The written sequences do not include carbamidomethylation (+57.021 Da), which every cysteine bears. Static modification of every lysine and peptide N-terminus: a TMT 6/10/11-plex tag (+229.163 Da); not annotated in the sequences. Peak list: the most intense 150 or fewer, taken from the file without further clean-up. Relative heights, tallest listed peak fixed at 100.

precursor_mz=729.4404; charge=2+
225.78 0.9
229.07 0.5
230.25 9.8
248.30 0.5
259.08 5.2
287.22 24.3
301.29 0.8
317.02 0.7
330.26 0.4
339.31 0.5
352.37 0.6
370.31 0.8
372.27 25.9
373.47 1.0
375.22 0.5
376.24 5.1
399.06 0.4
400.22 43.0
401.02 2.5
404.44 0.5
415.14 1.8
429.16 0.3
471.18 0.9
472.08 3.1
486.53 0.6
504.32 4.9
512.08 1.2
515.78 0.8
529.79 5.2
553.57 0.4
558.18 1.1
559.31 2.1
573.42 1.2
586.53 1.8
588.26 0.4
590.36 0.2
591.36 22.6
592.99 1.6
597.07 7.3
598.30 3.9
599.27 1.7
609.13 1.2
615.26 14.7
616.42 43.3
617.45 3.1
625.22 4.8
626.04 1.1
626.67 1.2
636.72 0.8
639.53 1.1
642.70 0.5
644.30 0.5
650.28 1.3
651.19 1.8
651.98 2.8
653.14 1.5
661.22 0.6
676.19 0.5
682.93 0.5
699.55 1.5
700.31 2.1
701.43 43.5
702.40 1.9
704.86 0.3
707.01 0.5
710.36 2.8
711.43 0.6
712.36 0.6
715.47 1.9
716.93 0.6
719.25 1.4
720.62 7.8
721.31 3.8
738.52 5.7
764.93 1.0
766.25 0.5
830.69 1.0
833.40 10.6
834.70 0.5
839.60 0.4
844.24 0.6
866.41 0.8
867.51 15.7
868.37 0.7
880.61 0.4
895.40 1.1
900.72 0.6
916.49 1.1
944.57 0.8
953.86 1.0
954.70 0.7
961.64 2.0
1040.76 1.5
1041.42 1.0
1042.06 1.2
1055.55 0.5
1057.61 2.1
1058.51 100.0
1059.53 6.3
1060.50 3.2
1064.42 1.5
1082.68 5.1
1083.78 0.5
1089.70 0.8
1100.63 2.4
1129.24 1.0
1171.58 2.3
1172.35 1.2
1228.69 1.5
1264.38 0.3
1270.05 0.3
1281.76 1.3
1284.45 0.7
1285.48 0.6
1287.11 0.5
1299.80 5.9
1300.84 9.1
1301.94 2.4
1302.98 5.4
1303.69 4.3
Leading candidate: GIPQLESQK (near certain)
Formula: C59[13C]8H114N14[15N]2O19
Monoisotopic mass: 1456.8655 Da
Matched intensity: 52%
Cleavages seen: 8 of 8
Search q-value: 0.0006
Protein: E3 ubiquitin-protein ligase UBR1 (Ubr1, O70481)
Protein positions: 967-975
Organism: Mus musculus
Neutral mass: 1456.866 Da
Order not fixed by the main ion series: none
Fragment annotation: 376.24 y1; 504.32 y2; 591.36 y3; 833.40 y5; 961.64 y6; 1058.51 y7; 529.79 y7^2; 1171.58 y8; 287.22 b1; 400.22 b2; 738.52 b5; 867.51 b6; 1082.68 b8; 259.08 a1; 372.27 a2; 868.37 b6 M+1; 1059.53 y7 M+1; 1083.78 b8 M+1

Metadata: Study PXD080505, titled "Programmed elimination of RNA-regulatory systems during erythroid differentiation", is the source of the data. The study covers Homo sapiens and Mus musculus. Conditions of this sample: material: sorted blood reticulocytes; method: TMT multiplexed, SPS-MS3 with FAIMS; fraction: BPRP fraction 08. The digestion used trypsin. Fragmented using CID. Fragments were measured at unit resolution, so match them within 0.5 m/z.